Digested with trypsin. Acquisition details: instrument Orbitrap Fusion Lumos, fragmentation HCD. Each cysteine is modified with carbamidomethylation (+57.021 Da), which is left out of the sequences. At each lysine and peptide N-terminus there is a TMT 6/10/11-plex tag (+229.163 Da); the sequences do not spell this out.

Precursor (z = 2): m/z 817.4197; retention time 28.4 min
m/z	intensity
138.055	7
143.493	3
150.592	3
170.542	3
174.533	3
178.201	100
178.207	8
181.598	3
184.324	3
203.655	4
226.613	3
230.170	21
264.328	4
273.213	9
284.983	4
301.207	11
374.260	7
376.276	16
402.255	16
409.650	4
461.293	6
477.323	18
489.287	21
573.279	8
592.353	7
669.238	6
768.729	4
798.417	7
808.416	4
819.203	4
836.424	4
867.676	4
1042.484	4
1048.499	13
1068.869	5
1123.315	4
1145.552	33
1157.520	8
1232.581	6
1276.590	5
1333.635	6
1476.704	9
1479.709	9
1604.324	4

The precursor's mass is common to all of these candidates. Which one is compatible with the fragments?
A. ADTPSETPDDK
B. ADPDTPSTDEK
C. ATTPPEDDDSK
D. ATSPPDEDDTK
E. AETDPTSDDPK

Result: D, ATSPPDEDDTK. Per candidate, the matched b and y ions number 3 for A, 4 for B, 5 for C, 15 for D and 3 for E.

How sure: 99%
Peak labels: 230.170 = intact tag, 273.213 = a1, 301.207 = b1, 374.260 = a2, 376.276 = y1, 402.255 = b2, 461.293 = a3, 477.323 = y2, 489.287 = b3, 573.279 = y8++, 592.353 = y3, 669.238 = PPDEDD internal, 798.417 = b6, 808.416 = p-H2O++, 836.424 = y5, 1042.484 = b8, 1048.499 = y7, 1145.552 = y8, 1157.520 = b9, 1232.581 = y9, 1333.635 = y10